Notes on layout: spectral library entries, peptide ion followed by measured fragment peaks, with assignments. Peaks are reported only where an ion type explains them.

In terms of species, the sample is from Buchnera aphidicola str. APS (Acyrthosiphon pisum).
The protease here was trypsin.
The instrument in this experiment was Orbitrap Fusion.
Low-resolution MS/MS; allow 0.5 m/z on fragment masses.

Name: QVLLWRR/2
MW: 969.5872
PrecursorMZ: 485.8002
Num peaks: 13
157.1 100 y1-18
175.1 11 y1
211.2 7 b2-17
228.1 37 b2
341.2 6 b3
372.3 8 y5^2+
499.4 13 y3-18
517.3 26 y3
630.4 30 y4
631.4 5 y4 M+1
640.5 8 b5
743.5 38 y5
744.5 7 y5 M+1
Estimated confidence: 0.95

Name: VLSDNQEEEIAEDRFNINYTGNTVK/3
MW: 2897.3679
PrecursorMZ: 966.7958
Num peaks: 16
120.2 19 Imm-F
129.1 35 y1-18
136.1 30 Imm-Y
147.1 27 y1
185.1 100 a2
213.1 30 b2
448.8 19 y8^2+
529.3 21 b5
619.3 19 y6
871.6 55 y15^2+
888.6 40 b15^2+
896.5 27 y8
927.8 27 y16^2+ or y24-18^3+
1057.3 29 y18^2+
1121.8 62 y19^2+
1300.2 24 y22^2+
Estimated confidence: 0.99